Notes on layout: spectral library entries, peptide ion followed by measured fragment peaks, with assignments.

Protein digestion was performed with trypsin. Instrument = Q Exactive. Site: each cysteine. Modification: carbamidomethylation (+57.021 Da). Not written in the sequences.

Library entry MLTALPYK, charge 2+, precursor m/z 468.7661
- 407.229   1000 "y3"
- 217.137   716 "a2"
- 172.116   477
- 104.053   439 "imm(M)"
- 233.128   282 "internal-PY-CO"
- 310.176   208 "y2"
- 129.102   202 "y1-H2O"
- 147.113   202 "y1"
- 261.124   196 "internal-PY"
- 692.397   184 "y6"
- 136.076   139 "imm(Y)"
- 120.081   119
- 130.087   117 "y1-NH3"
- 173.092   96 "internal-TA"
- 268.166   86 "internal-LTA-H2O"
- 245.132   76 "b2"
- 520.314   73 "y4"
- 175.119   65
- 145.097   65 "internal-TA-CO"
- 110.072   56
- 371.240   55
- 286.176   52 "internal-LTA"
- 805.481   52 "y7"
- 197.128   50 "internal-LT-H2O"
- 169.134   47
- 591.346   31 "y5"
- 383.228   30 "internal-TALP"
- 143.119   26
- 702.380   25
- 215.139   24 "internal-LT"
- 389.218   23 "y3-H2O"
- 211.143   21 "internal-LP"
- 183.149   21 "internal-LP-CO"
- 112.096   20
- 199.181   19
- 924.224   19
- 421.216   19
- 598.261   18
- 656.385   17
- 171.149   17
- 201.124   17
- 527.390   15
- 166.087   14
- 187.145   14 "internal-LT-CO"
- 369.903   14
- 328.167   13 "b3-H2O"
- 245.156   13
- 172.130   13
- 237.825   12
- 168.111   11
- 102.055   11
- 164.971   11
- 111.492   10
- 124.112   10
- 105.066   10
P(correct): 0.99